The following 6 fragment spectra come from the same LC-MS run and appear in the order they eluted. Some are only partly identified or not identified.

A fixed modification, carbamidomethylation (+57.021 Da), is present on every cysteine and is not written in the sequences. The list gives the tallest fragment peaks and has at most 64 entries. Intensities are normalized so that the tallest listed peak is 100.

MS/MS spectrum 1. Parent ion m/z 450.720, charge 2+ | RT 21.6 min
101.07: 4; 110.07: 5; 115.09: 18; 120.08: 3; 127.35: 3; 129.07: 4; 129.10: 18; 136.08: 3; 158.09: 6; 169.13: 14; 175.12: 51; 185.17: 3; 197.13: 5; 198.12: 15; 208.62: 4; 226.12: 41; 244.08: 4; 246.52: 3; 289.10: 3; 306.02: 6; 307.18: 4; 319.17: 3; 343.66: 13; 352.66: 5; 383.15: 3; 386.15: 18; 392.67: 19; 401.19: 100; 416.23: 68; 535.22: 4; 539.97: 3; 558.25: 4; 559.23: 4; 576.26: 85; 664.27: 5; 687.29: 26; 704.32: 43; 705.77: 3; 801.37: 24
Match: VPQCPSGR (99%)
PTMs: only the fixed ones | Share of listed intensity explained: 86% | Cleavages seen: 6 of 7 | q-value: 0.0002 | Protein's organism: Homo sapiens | Precursor neutral mass: 899.425 Da | Residues the ladder does not order: S6-G7
Ion assignments: 101.07 is imm(Q) | 158.09 is y1-NH3 | 169.13 is a2 | 175.12 is y1 | 197.13 is b2 | 198.12 is internal-PQ-CO | 208.62 is y4²⁺ | 226.12 is internal-PQ | 289.10 is internal-QC | 307.18 is b3-H2O | 319.17 is y3 | 343.66 is y6-H2O²⁺ | 352.66 is y6²⁺ | 386.15 is internal-PQC | 392.67 is y7-NH3²⁺ | 401.19 is y7²⁺ | 416.23 is y4 | 559.23 is y5-NH3 | 576.26 is y5 | 687.29 is y6-NH3 | 704.32 is y6 | 801.37 is y7

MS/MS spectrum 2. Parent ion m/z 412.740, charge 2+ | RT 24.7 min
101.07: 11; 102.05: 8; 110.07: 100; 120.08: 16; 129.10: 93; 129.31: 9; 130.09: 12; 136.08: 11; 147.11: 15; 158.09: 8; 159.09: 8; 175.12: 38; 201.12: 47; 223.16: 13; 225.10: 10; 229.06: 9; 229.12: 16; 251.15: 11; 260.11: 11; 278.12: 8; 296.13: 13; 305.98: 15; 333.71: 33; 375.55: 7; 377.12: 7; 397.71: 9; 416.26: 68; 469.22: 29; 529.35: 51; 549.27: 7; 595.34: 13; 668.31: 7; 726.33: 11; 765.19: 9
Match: unidentified
Precursor neutral mass: 823.465 Da

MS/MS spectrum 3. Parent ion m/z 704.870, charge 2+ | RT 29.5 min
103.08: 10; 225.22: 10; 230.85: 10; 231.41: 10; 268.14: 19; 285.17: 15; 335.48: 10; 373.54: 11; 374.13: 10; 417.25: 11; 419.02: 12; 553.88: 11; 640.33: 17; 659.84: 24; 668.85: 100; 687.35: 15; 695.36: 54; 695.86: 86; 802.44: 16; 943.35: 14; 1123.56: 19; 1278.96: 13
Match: no confident match
Precursor neutral mass: 1407.725 Da

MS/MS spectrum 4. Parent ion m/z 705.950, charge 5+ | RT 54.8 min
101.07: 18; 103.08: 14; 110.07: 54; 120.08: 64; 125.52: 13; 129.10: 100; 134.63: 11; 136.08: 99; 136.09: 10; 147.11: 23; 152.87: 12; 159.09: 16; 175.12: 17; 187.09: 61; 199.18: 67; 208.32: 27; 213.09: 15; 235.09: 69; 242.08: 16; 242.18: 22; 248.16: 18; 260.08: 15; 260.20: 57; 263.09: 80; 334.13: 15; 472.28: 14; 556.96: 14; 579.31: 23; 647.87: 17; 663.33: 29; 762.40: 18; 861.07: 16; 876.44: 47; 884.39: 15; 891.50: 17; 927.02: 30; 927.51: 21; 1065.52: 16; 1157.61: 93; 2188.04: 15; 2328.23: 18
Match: no peptide assigned
Precursor neutral mass: 3524.714 Da
Several fragments fit a peptide of similar m/z: MMANGILKVPAINVNDSVTK (3+), giving 147.11 is y1 | 248.16 is y2 | 263.09 is b2 | 334.13 is b3 | 663.33 is y6 | 762.40 is y7 | 876.44 is y8 | 1157.61 is y11

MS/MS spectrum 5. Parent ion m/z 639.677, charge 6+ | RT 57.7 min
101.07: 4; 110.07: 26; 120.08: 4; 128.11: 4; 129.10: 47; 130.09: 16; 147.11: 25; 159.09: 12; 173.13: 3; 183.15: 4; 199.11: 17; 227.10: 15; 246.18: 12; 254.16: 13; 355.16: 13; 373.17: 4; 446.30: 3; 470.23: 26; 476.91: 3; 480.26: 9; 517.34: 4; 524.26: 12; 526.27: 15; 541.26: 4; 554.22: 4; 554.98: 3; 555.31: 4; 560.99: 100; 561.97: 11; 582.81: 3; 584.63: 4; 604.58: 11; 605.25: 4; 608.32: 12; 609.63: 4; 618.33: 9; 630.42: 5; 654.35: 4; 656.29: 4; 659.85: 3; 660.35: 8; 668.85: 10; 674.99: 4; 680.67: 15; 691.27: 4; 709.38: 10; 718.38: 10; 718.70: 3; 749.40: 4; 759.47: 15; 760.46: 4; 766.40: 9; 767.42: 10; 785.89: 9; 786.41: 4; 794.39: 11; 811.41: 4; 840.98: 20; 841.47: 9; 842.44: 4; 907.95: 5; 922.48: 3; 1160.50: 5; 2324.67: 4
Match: IPEQSVLLLHACAHNPTGVDPRPEQWKEIATVVK (90%)
PTMs: only the fixed ones | Share of listed intensity explained: 65% | Cleavages seen: 10 of 33 | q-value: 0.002 | Protein's organism: Homo sapiens | Precursor neutral mass: 3832.018 Da | Residues the ladder does not order: I1-V6, L7-N15, P16-D20, P21-K27
Ion assignments: 101.07 is imm(Q) | 110.07 is imm(H) | 129.10 is y1-H2O | 130.09 is y1-NH3 | 147.11 is y1 | 159.09 is imm(W) | 173.13 is y3²⁺ | 183.15 is a2 | 199.11 is internal-PT | 227.10 is internal-PE | 246.18 is y2 | 355.16 is internal-PEQ | 373.17 is internal-TGVD | 446.30 is y4 | 470.23 is internal-PTGVD | 480.26 is internal-PRPE | 517.34 is y5 | 560.99 is y14³⁺ | 561.97 is b15³⁺ | 608.32 is internal-PRPEQ | 630.42 is y6 | 654.35 is b6 | 759.47 is y7 | 767.42 is parent⁵⁺ | 794.39 is internal-PRPEQW | 840.98 is y14²⁺ | 842.44 is b15²⁺

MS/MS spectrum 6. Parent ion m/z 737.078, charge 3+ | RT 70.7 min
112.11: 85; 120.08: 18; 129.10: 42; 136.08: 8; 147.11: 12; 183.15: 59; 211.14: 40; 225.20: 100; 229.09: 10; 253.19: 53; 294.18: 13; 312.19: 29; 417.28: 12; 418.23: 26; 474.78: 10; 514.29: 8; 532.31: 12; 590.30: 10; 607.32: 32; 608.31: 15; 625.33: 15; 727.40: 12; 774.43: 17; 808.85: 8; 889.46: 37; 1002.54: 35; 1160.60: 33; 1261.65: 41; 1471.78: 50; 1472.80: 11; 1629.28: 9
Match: unidentified
Precursor neutral mass: 2208.212 Da

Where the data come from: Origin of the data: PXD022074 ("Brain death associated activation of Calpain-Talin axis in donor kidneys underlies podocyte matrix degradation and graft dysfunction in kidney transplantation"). Sampled organism(s): Homo sapiens. Sample conditions: run type: fraction series; material: kidney cortex biopsy, pooled; fraction: gel slice 15. Protein digestion was performed with trypsin. The experiment used Q Exactive HF as its mass spectrometer.